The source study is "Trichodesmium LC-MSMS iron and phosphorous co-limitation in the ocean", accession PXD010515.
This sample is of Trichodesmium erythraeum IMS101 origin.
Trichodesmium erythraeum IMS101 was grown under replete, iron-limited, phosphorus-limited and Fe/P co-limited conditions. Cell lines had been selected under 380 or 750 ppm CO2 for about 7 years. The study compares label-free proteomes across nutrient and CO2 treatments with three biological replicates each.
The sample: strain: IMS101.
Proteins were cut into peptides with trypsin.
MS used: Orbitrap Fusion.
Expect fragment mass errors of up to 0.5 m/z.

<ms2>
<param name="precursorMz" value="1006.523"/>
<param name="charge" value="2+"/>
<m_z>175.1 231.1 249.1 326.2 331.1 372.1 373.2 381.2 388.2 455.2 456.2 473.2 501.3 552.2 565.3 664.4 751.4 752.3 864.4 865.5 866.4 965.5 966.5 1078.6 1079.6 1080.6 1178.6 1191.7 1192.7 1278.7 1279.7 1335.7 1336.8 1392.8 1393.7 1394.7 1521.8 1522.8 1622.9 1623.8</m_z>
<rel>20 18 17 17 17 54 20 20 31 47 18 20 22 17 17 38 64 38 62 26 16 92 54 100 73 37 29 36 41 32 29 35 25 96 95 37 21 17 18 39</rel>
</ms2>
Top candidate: ELM[Oxidation]TEGGSILTLSYLGGVR, 99%
Mods: oxidation on M3
Molecular formula: C87H146N22O30S
Matched intensity: 75%
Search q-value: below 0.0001
Protein: Enoyl-[acyl-carrier-protein] reductase [NADH] (fabI, Q93DR0)
Organism: Trichodesmium erythraeum
Ion assignments: 175.1: y1; 331.1: y3; 372.1: b3-H2O; 373.2: b3-H2O 13C; 388.2: y4; 473.2: b4-H2O; 501.3: y5; 664.4: y6; 751.4: y7; 752.3: y7 13C; 864.4: y8; 865.5: y8 13C; 965.5: y9; 966.5: y9 13C; 1078.6: y10; 1079.6: y10 13C; 1191.7: y11; 1278.7: y12; 1279.7: y12 13C; 1335.7: y13; 1336.8: y13 13C; 1392.8: y14; 1393.7: y14 13C; 1521.8: y15; 1522.8: y15 13C; 1622.9: y16